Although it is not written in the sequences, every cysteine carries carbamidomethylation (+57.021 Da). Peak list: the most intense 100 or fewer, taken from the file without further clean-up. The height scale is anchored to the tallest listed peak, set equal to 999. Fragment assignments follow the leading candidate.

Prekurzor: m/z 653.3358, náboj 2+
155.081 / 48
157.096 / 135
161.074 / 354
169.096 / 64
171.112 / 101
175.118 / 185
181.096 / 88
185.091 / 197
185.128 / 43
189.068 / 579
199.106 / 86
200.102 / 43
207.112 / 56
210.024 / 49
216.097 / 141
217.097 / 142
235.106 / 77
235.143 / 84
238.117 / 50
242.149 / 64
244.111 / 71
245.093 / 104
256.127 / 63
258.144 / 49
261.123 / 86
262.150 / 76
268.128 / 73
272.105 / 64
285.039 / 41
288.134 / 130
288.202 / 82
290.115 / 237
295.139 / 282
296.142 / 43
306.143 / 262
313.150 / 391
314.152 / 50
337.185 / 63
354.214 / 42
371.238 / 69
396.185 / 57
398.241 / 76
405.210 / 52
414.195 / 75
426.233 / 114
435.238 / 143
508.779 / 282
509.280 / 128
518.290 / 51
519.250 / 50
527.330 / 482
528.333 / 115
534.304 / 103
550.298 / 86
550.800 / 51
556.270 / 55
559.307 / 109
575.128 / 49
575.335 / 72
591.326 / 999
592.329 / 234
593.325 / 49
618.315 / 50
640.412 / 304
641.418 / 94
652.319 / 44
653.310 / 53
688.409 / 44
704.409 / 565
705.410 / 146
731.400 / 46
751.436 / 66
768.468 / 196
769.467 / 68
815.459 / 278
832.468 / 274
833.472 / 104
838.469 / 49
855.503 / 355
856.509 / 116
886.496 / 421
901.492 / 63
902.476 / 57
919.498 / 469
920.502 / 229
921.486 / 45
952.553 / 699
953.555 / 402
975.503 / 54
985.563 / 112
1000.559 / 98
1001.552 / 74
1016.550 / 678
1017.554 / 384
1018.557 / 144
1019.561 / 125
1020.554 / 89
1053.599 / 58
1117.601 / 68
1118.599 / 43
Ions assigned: 157.096 (int GV), 161.074 (a2), 171.112 (int IG), 175.118 (y1), 181.096 (int TP-H2O), 185.091 (int PS), 189.068 (b2), 199.106 (int TP), 216.097 (int SQ), 242.149 (int QI), 261.123 (int M(ox)L), 272.105 (b3-H2O), 288.202 (y2), 290.115 (b3), 295.139 (int PSQ-H2O), 296.142 (int PSQ-H2O M+1), 313.150 (int PSQ), 314.152 (int PSQ M+1), 371.238 (y3-CH4SO), 398.241 (int QIGV), 414.195 (int TPSQ), 426.233 (int PSQI), 435.238 (y3), 508.779 (y9²⁺), 509.280 (y9²⁺ M+1), 527.330 (y5-CH4SO), 528.333 (y5-CH4SO M+1), 534.304 (y4), 550.298 (y10-H2O²⁺), 550.800 (y10-H2O²⁺ M+1), 559.307 (y10²⁺), 591.326 (y5), 592.329 (y5 M+1), 640.412 (y6-CH4SO), 641.418 (y6-CH4SO M+1), 704.409 (y6), 705.410 (y6 M+1), 768.468 (y7-CH4SO), 769.467 (y7-CH4SO M+1), 832.468 (y7), 833.472 (y7 M+1), 855.503 (y8-CH4SO), 856.509 (y8-CH4SO M+1), 901.492 (y8-H2O), 902.476 (y8-NH3), 919.498 (y8), 920.502 (y8 M+1), 952.553 (y9-CH4SO), 953.555 (y9-CH4SO M+1), 1016.550 (y9), 1017.554 (y9 M+1), 1018.557 (y9 M+2), 1019.561 (y9 M+3), 1053.599 (y10-CH4SO), 1117.601 (y10), 1118.599 (y10 M+1)
Hits:
#1 GMTPSQIGVM(ox)LR - 99%
Modified residues: oxidation on M10
Calculated monoisotopic mass: 1304.6581 Da
Observed mass: 1304.657 Da

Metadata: The peptides result from digestion with trypsin. The instrument was Q Exactive, and the fragmentation method was HCD.